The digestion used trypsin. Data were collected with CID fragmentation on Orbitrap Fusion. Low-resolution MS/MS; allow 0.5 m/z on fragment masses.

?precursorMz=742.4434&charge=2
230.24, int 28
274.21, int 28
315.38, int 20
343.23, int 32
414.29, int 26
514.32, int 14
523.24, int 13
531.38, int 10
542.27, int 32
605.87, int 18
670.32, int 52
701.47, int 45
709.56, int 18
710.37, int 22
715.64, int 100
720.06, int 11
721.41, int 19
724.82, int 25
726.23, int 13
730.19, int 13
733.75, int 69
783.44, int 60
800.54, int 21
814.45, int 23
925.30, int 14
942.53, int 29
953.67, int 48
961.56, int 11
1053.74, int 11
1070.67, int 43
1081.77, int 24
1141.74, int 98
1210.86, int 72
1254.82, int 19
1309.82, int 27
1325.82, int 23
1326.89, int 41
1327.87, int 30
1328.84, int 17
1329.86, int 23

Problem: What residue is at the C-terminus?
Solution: Residue: arginine (R).

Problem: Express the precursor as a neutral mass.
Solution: Mass (neutral) 1482.872 Da, computed as (m/z − 1.00728) × 2.

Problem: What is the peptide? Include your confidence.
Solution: [TMT6plex]-LAQQIK[Acetyl]QEVR
Confidence: very strong

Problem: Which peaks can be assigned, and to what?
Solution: [(1141.74, "y9"), (1210.86, "b8"), (733.75, "prec-H2O++"), (783.44, "b5"), (670.32, "b4"), (953.67, "b6"), (701.47, "y5"), (1070.67, "y8"), (542.27, "b3"), (343.23, "b1"), (942.53, "y7"), (274.21, "y2"), (1309.82, "b9"), (414.29, "b2"), (1081.77, "b7"), (814.45, "y6"), (315.38, "a1"), (605.87, "b8++"), (514.32, "y4-NH3 or a3"), (531.38, "y4")]